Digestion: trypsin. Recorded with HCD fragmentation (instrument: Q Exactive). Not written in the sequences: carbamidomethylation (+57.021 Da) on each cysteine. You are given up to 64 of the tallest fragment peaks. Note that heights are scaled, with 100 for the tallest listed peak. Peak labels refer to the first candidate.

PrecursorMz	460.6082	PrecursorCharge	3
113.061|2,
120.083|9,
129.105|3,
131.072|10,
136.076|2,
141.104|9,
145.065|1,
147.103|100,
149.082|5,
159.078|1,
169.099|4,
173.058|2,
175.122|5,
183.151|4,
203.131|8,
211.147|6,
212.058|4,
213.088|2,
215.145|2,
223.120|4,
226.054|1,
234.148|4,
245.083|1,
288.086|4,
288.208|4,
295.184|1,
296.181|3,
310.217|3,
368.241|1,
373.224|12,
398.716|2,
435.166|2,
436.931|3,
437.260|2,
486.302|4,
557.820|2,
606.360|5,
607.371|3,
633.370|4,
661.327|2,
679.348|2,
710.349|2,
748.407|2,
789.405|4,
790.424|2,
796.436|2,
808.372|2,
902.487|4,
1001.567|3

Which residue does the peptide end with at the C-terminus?
Arginine, written R.

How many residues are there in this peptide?
Number of residues: 12.

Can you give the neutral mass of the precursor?
In daltons, 1378.803, from (m/z − 1.00728) × 3.

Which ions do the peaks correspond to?
175.122 → y1
288.208 → y2
661.327 → y5
789.405 → y6
902.487 → y7
1001.567 → y8
557.820 → y9^2
606.360 → y10^2
169.099 → b2
141.104 → a2

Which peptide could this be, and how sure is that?
APPLVIKEDELR - confident, 99%

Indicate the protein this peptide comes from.
Ornithine aminotransferase, mitochondrial (OAT, P04181), residues 415 to 426.

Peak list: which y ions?
y1, y2, y5, y6, y7, y8, y9 and y10.